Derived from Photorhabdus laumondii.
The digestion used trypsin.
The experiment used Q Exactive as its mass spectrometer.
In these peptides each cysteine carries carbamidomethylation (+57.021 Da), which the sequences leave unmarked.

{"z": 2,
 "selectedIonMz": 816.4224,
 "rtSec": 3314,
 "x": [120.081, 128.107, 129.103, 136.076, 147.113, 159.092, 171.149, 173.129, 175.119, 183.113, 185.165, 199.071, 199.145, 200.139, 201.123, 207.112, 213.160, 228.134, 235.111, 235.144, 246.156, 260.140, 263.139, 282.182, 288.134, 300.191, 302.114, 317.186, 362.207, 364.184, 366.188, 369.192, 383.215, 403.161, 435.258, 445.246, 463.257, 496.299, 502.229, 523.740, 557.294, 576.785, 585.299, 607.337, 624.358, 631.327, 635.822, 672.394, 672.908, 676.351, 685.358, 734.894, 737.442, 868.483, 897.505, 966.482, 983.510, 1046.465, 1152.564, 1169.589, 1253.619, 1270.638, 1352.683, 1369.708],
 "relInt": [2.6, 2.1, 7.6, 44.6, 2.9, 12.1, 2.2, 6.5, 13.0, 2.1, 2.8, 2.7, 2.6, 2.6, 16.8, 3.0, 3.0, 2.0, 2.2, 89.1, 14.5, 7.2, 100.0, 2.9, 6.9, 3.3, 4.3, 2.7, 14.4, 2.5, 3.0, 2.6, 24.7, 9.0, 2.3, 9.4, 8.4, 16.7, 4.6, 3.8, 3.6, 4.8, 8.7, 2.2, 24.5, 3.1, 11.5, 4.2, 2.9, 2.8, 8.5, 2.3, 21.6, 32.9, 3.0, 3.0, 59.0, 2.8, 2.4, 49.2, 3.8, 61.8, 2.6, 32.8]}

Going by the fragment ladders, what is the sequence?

Precursor neutral mass is 1630.830 Da (m/z 816.4224, charge state 2+).

The y ions, taken from the C-terminus, build up from water plus a proton (19.018):
y1 175.119: +156.101 = R
y2 246.156: +71.037 = A
y3 383.215: +137.059 = H
y4 496.299: +113.084 = L/I
y5 624.358: +128.059 = Q
y6 737.442: +113.084 = L/I
y7 868.483: +131.041 = M
y8 983.510: +115.027 = D
y9 1169.589: +186.079 = W
y10 1270.638: +101.049 = T
y11 1369.708: +99.070 = V
From the last y ion up to MH+: 262.13 = a gap that could be V + Y

The b ions, taken from the N-terminus, build up from a proton (1.007):
b2 263.139: +262.132 = a gap that could be V + Y
b3 362.207: +99.068 = V
b4 463.257: +101.050 = T

These steps get as far as {262.132}VTWDMLQLHAR, leaving the gaps open. Leu and Ile weigh the same, so both are written L.

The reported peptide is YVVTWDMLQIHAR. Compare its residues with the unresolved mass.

- YV: calculated 262.132, observed 262.132
Peptide mass: 1630.829 Da (calculated).

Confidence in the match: high
Fragment assignments: 136.08 is imm. Y | 159.09 is imm. W | 171.15 is VV-CO internal | 173.13 is VT-CO internal | 175.12 is y1+ | 183.11 is VT-H2O internal | 199.15 is VV internal | 201.12 is VT internal | 235.14 is a2+ | 246.16 is y2+ | 260.14 is TW-CO internal | 263.14 is b2+ | 282.18 is VVT-H2O internal | 288.13 is TW internal | 300.19 is VVT internal | 302.11 is WD internal | 362.21 is b3+ | 366.19 is y3-NH3+ | 383.22 is y3+ | 403.16 is TWD internal | 435.26 is a4+ | 445.25 is b4-H2O+ | 463.26 is b4+ | 496.30 is y4+ | 502.23 is VTWD internal | 576.79 is y9-NH3++ | 585.30 is y9++ | 607.34 is y5-NH3+ | 624.36 is y5+ | 631.33 is b5-H2O+ | 635.82 is y10++ | 676.35 is y11-H2O++ | 685.36 is y11++ | 734.89 is y12++ | 737.44 is y6+ | 868.48 is y7+ | 966.48 is y8-NH3+ | 983.51 is y8+ | 1152.56 is y9-NH3+ | 1169.59 is y9+ | 1253.62 is y10-NH3+ | 1270.64 is y10+ | 1352.68 is y11-NH3+ | 1369.71 is y11+